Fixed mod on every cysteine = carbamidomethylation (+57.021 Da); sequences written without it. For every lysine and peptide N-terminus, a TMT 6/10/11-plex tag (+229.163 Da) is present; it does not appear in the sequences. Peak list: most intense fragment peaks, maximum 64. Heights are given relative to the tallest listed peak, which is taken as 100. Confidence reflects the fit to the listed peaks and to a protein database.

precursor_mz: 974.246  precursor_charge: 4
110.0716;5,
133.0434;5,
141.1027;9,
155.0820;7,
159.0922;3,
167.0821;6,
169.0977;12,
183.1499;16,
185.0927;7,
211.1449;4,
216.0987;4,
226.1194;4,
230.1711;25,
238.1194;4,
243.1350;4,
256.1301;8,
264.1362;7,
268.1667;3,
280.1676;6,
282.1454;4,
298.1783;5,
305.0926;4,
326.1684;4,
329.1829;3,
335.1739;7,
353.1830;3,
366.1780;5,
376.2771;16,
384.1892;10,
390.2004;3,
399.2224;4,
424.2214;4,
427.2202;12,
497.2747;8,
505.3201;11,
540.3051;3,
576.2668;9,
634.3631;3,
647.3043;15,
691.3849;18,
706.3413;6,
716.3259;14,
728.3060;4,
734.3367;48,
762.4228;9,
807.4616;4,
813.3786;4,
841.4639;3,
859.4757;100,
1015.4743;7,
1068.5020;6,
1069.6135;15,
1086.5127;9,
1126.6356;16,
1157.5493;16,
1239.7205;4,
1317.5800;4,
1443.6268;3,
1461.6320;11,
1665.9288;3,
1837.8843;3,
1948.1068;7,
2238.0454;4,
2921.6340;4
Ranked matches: {"CGEASPPSAACGSPASQLVATPSLELGPIPAGEEK": "almost certain"}
Elemental formula: C161[13C]8H275N41[15N]2O57S2; Monoisotopic mass: 3892.9593 Da; Protein match: Microtubule-associated protein 1S (MAP1S, Q66K74); Position in protein: 588-622
Explained peaks:
133.0434	immonium C(cam)
141.1027	internal-PA-CO
155.0820	internal-GP
167.0821	internal-SP-H2O
169.0977	internal-PA
183.1499	internal-PI-CO
185.0927	internal-SP
211.1449	internal-PI
216.0987	internal-SQ
226.1194	internal-PAG
230.1711	intact tag
238.1194	internal-ASP-H2O
243.1350	internal-LE
256.1301	internal-ASP
264.1362	internal-SPP-H2O
268.1667	internal-LGP
280.1676	internal-PSL-H2O
282.1454	internal-SPP
298.1783	internal-PSL
305.0926	internal-CGS
329.1829	internal-SQL
353.1830	internal-ASPP
376.2771	y1
384.1892	internal-PASQ
390.2004	b1
399.2224	internal-TPSL
424.2214	internal-PPSAA
427.2202	internal-PSLE
497.2747	internal-PASQL
505.3201	y2
540.3051	internal-PSLEL
576.2668	b3
634.3631	y3
647.3043	b4
691.3849	y4
706.3413	a5
716.3259	b5-H2O
734.3367	b5
762.4228	y5
813.3786	b6-H2O
841.4639	y6-H2O
859.4757	y6
1015.4743	b8
1068.5020	b9-H2O
1069.6135	y8
1086.5127	b9
1126.6356	y9
1157.5493	b10
1239.7205	y10
1317.5800	b11
1443.6268	b13-H2O
1461.6320	b13
1665.9288	y14

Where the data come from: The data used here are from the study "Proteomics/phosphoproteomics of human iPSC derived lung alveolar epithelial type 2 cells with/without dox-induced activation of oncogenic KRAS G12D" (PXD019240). Sample: Homo sapiens. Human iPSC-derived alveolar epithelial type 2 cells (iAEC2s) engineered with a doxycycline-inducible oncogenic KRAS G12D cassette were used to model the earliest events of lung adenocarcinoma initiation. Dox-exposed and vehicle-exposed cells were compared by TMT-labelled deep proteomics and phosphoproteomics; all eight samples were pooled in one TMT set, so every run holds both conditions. Sample details: strain: iPSC line with NKX2-1 GFP and SFTPC tdTomato reporters; material: iPSC-derived alveolar epithelial type 2 cells; genotype: doxycycline-inducible KRAS G12D in AAVS1; extract: whole proteome; tmt mix: doxycycline vs vehicle. Proteins were subjected to digestion with trypsin. Instrument for these spectra: Q Exactive HF-X. The software merged each recognised isotope cluster into one peak at charge 1.